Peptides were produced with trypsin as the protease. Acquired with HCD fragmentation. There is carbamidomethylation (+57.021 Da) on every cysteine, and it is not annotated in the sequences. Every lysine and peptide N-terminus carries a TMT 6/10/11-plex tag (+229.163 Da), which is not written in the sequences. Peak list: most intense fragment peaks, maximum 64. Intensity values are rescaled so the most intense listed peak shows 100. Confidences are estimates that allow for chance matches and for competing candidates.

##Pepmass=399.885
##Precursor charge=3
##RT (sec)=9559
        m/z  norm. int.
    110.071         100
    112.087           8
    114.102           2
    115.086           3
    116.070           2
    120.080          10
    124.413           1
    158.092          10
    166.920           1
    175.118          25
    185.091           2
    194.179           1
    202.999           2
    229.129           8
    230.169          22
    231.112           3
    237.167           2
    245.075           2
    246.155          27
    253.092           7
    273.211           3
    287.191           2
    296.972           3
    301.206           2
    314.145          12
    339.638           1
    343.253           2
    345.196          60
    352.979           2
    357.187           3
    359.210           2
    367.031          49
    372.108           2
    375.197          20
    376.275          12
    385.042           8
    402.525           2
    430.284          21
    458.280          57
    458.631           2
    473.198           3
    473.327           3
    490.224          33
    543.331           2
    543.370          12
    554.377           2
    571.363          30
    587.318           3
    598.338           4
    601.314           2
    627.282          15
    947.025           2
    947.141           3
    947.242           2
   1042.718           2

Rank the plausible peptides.
DLLHDEAR, 99%

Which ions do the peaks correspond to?
110.07 imm. H, 112.09 imm. R-NH3, 158.09 y1-NH3, 175.12 y1, 229.13 y2-NH3, 230.17 intact tag, 245.08 int(DE), 246.16 y2, 253.09 int(HD), 314.15 y5 2+, 345.20 b1, 357.19 y3-H2O, 375.20 y3, 430.28 a2, 458.28 b2, 473.20 y4-NH3, 490.22 y4, 543.37 a3, 571.36 b3, 627.28 y5

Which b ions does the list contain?
b1, b2 and b3.

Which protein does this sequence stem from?
Glucose-6-phosphate isomerase (CHLRE_03g175400v5, A8IE23), residues 98 to 105.

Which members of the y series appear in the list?
y1, y2, y3, y4 and y5.